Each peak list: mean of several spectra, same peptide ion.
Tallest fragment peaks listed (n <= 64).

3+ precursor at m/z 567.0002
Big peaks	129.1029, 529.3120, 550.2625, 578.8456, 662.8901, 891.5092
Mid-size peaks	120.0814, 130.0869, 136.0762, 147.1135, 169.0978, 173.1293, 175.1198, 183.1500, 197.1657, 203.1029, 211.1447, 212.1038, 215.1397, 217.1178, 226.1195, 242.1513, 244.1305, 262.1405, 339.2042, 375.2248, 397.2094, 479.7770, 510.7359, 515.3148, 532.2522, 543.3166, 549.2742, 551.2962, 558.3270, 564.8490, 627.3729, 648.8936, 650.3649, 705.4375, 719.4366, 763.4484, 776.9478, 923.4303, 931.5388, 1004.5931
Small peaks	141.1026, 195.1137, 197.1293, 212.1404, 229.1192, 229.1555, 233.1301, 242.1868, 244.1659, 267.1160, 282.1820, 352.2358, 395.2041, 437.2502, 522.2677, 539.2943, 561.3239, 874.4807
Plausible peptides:
#1 RRVTLSTSGVVPALDK [90%]
Theoretical neutral mass: 1697.9788 Da; From protein: Dual-specificity RNA methyltransferase RlmN (rlmN, P36979); Protein positions: 206-221; Organism: Escherichia coli; Order taken from the database: R1-G9
Interpreted peaks:
- y1-H2O, 129.1029
- y1-NH3, 130.0869
- y1, 147.1135
- y2-H2O, 244.1305
- y2, 262.1405
- internal PAL, 282.1820
- y3, 375.2248
- internal PALD, 397.2094
- b9^2, 479.7770
- b10^2, 529.3120
- y5, 543.3166
- precursor-NH3^3, 561.3239
- b11^2, 578.8456
- b12^2, 627.3729
- b13^2, 662.8901
- b14^2, 719.4366
- b15^2, 776.9478

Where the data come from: Sample organism: Escherichia coli. Ions fragmented via HCD.